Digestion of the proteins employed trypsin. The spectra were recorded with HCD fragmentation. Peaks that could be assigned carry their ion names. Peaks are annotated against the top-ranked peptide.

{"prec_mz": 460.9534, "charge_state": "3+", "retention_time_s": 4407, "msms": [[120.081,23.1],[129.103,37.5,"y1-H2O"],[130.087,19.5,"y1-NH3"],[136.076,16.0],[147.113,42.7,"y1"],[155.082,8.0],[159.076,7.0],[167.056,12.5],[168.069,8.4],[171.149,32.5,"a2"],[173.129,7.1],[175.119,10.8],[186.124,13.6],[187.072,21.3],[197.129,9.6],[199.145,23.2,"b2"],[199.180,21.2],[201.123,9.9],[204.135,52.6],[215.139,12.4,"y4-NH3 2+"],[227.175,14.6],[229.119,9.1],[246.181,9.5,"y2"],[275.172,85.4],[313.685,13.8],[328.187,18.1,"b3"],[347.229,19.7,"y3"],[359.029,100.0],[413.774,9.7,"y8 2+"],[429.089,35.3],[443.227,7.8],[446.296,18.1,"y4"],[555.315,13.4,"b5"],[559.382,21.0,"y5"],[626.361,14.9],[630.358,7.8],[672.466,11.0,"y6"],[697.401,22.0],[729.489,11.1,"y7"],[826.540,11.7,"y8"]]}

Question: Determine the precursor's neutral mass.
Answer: The calculation (m/z − 1.00728) × 3 returns 1379.838 Da.

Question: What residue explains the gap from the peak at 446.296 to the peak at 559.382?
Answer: Between the peaks lies a gap of 113.086, matching leucine or isoleucine (L/I), for which the residue mass is 113.084.

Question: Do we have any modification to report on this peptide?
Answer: None.

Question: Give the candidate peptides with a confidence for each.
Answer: VVEINPGLLVTVK 0.99

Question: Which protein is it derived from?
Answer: Peroxisomal sarcosine oxidase (PIPOX, Q9P0Z9), residues 175 to 187.